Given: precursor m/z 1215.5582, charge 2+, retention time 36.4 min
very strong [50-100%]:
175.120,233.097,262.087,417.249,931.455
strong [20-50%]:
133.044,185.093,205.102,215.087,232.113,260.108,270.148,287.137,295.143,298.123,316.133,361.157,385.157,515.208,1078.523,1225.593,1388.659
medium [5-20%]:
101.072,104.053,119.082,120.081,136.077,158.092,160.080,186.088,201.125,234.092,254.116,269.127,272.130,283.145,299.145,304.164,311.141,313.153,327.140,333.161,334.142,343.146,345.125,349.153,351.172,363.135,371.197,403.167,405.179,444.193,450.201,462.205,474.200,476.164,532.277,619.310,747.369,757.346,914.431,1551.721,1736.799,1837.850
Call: MTTC[+57.0215]VTGQYYFFPSQSDLER, near certain, 99%
Modifications: carbamidomethylation on C4
Precursor mass error: +14.4 ppm
Explained intensity: 80%
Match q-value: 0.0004
Marked peaks: 417.25 y3 | 175.12 y1 | 931.46 y8 | 262.09 internal-TC[+57.0215] | 233.10 b2 | 316.13 b3-H2O | 232.11 internal-C[+57.0215]V-CO | 287.14 y2-NH3 | 215.09 b2-H2O | 361.16 internal-TC[+57.0215]V | 1078.52 y9 | 133.04 immonium C(cam) | 205.10 a2 | 1225.59 y10 | 185.09 internal-PS | 1388.66 y11 | 260.11 internal-C[+57.0215]V | 295.14 internal-PSQ-H2O | 136.08 immonium Y | 1551.72 y12 | 201.13 internal-VT | 914.43 y8-NH3 | 343.15 internal-TC[+57.0215]V-H2O | 313.15 internal-PSQ | 186.09 internal-GQ | 1837.85 y15 | 304.16 y2 | 345.13 internal-TTC[+57.0215]-H2O | 619.31 y5 | 1736.80 y14 | 234.09 internal-TC[+57.0215]-CO | 104.05 immonium M | 349.15 internal-GQY | 311.14 internal-YF | 101.07 immonium Q | 476.16 b4-H2O | 120.08 immonium F | 334.14 b3 | 363.14 internal-TTC[+57.0215] | 532.28 y4 | 747.37 y6 | 283.15 internal-YF-CO | 450.20 internal-TGQY | 462.21 internal-TTC[+57.0215]V | 158.09 y1-NH3

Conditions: Organisms in this study: Rattus norvegicus and Clonorchis sinensis. Sample conditions: time: adult stage. Proteolysis was carried out with trypsin. Acquisition instrument: LTQ Orbitrap Elite.